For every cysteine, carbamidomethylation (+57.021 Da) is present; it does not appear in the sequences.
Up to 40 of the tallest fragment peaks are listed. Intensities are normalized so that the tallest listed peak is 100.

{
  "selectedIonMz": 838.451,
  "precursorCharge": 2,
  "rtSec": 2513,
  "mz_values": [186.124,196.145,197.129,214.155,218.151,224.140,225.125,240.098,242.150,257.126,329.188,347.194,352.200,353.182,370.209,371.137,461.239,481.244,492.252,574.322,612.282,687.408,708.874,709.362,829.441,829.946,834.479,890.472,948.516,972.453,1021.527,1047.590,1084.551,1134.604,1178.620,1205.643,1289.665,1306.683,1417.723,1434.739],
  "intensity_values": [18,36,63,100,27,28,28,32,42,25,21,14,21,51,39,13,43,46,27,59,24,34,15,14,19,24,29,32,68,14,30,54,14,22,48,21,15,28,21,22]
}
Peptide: QIQQMVNFILNEAK
Confidence: near certain
Chemical formula: C74H122N20O22S
Calculated monoisotopic mass: 1674.8763 Da
Backbone bonds with an ion: 11 of 13
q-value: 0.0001
Observed mass: 1674.887 Da
Order taken from the database: Q1-I2, A13-K14
Labelled peaks:
ion	m/z
a2	214.16
y8	948.52
y5	574.32
y9	1047.59
b3-NH3	353.18
y10	1178.62
b4-NH3	481.24
y4	461.24
b2	242.15
b3	370.21
y6	687.41
y7	834.48
y11	1306.68
b2-H2O	224.14
b2-NH3	225.13
y2	218.15
int. QQ	257.13
b5-NH3	612.28
prec-NH3(2+)	829.95
y12	1434.74
y12-NH3	1417.72
y3-H2O	329.19
b3-H2O	352.20
prec-H2O(2+)	829.44
y11-NH3	1289.67
y12-H2O(2+)	708.87
b9-H2O	1084.55
y3	347.19
y12-NH3(2+)	709.36
b8-NH3	972.45

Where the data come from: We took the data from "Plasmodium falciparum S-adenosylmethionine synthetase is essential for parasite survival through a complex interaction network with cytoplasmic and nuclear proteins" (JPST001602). The sample: organism: Plasmodium falciparum; strain: NF54; extract: streptavidin pull-down of biotinylated proteins; method: nanoLC-MS/MS Orbitrap Exploris 480 DDA positive mode. Protease: trypsin. Spectra were acquired by HCD fragmentation.